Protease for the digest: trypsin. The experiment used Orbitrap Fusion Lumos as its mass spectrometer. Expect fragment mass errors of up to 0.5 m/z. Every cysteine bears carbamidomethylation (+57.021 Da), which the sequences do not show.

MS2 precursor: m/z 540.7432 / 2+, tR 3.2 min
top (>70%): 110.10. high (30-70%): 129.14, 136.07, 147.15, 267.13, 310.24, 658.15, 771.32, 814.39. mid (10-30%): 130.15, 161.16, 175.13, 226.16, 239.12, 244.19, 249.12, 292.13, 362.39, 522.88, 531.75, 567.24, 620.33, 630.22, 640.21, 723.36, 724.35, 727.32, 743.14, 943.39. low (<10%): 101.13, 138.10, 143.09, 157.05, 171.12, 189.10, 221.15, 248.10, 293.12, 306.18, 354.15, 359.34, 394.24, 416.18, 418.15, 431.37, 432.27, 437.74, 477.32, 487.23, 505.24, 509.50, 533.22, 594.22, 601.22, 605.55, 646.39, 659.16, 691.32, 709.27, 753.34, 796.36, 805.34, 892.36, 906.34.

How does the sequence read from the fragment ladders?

Neutral mass 1079.472 Da (precursor m/z 540.7432, 2+).

For the y series, read from the C-terminus and start from water plus a proton (19.018):
y1 147.15: +128.13 = K/Q
y2 310.24: +163.09 = Y
y 567.24: +257.00 = perhaps A + W, or C(+57.02) + P, or E + K/Q, or R + T (order unknown)
y 727.32: +160.08 = C(+57.02)
y 814.39: +87.07 = S
y 943.39: +129.00 = E
Going from the last y ion to the whole peptide (MH+): 137.09 = H

From the N-terminus, the b series, with one proton (1.007) as its origin:
b2 267.13: +266.12 = perhaps E + H (order unknown)
b3 354.15: +87.02 = S
b5 601.22: +247.07 = perhaps C(+57.02) + S (order unknown)
b6 658.15: +56.93 = G
b7 771.32: +113.17 = L/I
Final b -> MH+ less water: 291.15 = perhaps C(+57.02) + M, or K/Q + Y (order unknown)

Given the precursor mass, the b ion at 601.22 and the y ion at 567.24 break bonds that are 86.97 apart: S

The sequence assigned to this spectrum is HESCSGLYK, and its computed mass is 1079.471 Da. Note that the steps do not separate L from I or K from Q.

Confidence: very high, 99%
Matched peaks: immonium Y = 136.07, y7 = 814.39, y1 = 147.15, y1-H2O = 129.14, y2 = 310.24, b2 = 267.13, b7 = 771.32, b6 = 658.15, a2 = 239.12, y6 = 727.32, prec-H2O++ = 531.75, b6-H2O = 640.21, y8 = 943.39, b2-H2O = 249.12, a6 = 630.22, y2-H2O = 292.13, y5 = 567.24, b3 = 354.15, b7-H2O = 753.34, y7-H2O = 796.36, b5 = 601.22, b6 isotope = 659.16